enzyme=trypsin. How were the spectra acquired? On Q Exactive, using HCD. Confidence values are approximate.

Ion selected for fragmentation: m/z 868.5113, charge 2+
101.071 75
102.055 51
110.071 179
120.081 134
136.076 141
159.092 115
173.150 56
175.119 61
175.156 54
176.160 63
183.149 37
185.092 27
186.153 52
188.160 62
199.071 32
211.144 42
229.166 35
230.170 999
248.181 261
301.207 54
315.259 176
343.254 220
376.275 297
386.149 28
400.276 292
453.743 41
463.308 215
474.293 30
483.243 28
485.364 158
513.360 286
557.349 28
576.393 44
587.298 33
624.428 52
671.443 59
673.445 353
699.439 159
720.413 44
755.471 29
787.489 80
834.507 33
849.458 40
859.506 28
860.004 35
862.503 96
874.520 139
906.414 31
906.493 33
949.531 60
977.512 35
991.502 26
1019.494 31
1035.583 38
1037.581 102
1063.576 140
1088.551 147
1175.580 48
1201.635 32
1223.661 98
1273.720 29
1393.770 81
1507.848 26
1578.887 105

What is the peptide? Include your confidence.
[TMT6plex]-IGIWYSNPLSK[TMT6plex]
P(correct): 0.99

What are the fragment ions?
{"y1": 376.275, "y2": 463.308, "y3": 576.393, "y4": 673.445, "y5": 787.489, "y6": 874.520, "y7": 1037.581, "y8": 1223.661, "y10": 1393.770, "b1": 343.254, "b2": 400.276, "b3": 513.360, "b4": 699.439, "b5": 862.503, "b6": 949.531, "b7": 1063.576, "b9": 1273.720, "a1": 315.259, "a3": 485.364, "a4": 671.443, "a5": 834.507, "a7": 1035.583, "prec-H2O 2+": 859.506, "prec-NH3 2+": 860.004, "PL-CO internal": 183.149, "PL internal": 211.144, "immonium Y": 136.076, "immonium W": 159.092, "intact tag": 230.170}

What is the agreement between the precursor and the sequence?
Error in ppm: +0.4 (calculated m/z 868.5110).